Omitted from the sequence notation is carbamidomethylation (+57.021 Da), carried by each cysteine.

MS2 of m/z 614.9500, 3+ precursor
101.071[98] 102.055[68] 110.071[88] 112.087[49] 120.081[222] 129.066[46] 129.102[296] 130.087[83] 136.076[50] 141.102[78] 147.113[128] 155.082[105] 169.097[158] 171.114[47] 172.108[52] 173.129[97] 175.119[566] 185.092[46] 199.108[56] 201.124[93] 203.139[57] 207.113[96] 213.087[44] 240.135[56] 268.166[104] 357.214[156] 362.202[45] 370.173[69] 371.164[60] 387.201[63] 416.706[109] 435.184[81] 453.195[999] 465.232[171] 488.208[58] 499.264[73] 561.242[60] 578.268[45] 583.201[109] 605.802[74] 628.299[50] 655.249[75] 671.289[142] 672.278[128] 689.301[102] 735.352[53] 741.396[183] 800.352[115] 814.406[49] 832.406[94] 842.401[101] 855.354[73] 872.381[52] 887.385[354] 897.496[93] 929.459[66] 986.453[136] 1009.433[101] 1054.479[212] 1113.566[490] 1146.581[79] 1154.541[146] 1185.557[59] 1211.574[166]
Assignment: QGFNNQPAVSGDEHGSAK - almost certain
PTMs: none
Mass error: -0.6 ppm
Intensity explained: 31%
Bond coverage: 9 of 17
Source protein: Mediator of RNA polymerase II transcription subunit 12 (MED12, Q93074)
Position in protein: 43-60
Fragment annotation: 101.071 is a1; 102.055 is imm. E; 110.071 is imm. H; 120.081 is imm. F; 129.102 is y1-H2O; 130.087 is y1-NH3; 147.113 is y1; 201.124 is y2-NH3; 268.166 is internal-PAV; 362.202 is y4; 499.264 is y5; 561.242 is b5; 628.299 is y6; 671.289 is b6-H2O; 672.278 is b6-NH3; 689.301 is b6; 800.352 is y8; 887.385 is y9; 986.453 is y10; 1154.541 is y12

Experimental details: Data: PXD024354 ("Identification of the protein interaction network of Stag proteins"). Material from Homo sapiens was analysed. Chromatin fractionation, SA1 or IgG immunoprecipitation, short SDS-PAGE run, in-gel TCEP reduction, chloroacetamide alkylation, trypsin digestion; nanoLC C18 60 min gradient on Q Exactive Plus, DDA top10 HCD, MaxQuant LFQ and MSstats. Sample details: strain: HCT116 RAD21-mAID-mClover OsTIR1; material: chromatin-bound protein immunoprecipitate. Protein digestion was performed with trypsin. Note that fragments of known charge are reported as if singly charged.